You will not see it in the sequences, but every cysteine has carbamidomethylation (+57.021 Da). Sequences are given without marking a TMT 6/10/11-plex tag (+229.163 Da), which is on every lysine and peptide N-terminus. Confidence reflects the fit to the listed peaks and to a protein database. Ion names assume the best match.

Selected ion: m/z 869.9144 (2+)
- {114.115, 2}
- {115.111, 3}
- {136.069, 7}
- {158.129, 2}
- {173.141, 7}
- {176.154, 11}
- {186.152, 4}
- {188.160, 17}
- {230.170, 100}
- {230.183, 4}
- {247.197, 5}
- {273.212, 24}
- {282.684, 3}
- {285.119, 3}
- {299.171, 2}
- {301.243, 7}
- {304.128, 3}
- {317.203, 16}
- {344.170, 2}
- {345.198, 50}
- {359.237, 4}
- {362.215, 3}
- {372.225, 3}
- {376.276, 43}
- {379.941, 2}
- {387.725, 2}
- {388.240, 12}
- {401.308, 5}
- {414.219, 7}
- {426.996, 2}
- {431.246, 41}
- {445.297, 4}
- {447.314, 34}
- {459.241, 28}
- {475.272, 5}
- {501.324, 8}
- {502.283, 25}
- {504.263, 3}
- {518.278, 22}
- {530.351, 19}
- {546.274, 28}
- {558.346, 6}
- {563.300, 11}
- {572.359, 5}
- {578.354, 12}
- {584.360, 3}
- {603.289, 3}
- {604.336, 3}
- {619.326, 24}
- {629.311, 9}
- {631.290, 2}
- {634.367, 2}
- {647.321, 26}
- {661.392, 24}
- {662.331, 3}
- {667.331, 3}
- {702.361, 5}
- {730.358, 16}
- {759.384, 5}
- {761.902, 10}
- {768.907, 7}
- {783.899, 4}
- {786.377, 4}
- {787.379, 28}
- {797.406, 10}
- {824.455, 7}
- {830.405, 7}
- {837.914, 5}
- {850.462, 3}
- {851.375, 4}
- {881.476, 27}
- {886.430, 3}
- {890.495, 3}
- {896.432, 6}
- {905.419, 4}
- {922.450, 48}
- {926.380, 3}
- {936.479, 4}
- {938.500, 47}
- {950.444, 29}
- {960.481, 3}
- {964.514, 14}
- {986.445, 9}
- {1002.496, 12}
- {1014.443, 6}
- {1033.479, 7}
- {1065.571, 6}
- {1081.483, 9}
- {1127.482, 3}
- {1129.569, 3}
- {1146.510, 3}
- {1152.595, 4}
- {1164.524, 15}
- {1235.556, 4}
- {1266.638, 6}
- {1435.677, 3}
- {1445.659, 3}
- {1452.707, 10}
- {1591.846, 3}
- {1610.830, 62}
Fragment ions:
- 376.276: y1+
- 447.314: y2+
- 578.354: y3+
- 345.198: b1+
- 459.241: b2+
- 546.274: b3+
- 647.321: b4+
- 851.375: b6+
- 1014.443: b7+
- 661.392: y4-CH4SO+
- 824.455: y5-CH4SO+
- 881.476: y6-CH4SO+
- 629.311: b4-H2O+
- 730.358: b5-CH4SO+
- 787.379: b6-CH4SO+
- 950.444: b7-CH4SO+
- 317.203: a1+
- 431.246: a2+
- 518.278: a3+
- 619.326: a4+
- 986.445: a7+
- 837.914: parent-CH4SO++
- 230.170: intact tag
Proposed sequence: DNSTM[Oxidation]GYM[Oxidation]MAK
Confidence in the match: near certain, 98%
Other candidates: none in contention
Theoretical neutral mass: 1737.8142 Da
Explained intensity: 50%
Bonds covered: 9 of 10
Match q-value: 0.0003
Order taken from the database: M5-G6

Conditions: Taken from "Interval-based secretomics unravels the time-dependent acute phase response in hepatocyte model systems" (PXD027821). Sample organism: Homo sapiens. Recorded for this sample: material: secretome (cell culture supernatant). Enzyme used for proteolysis: trypsin. Source instrument: Q Exactive.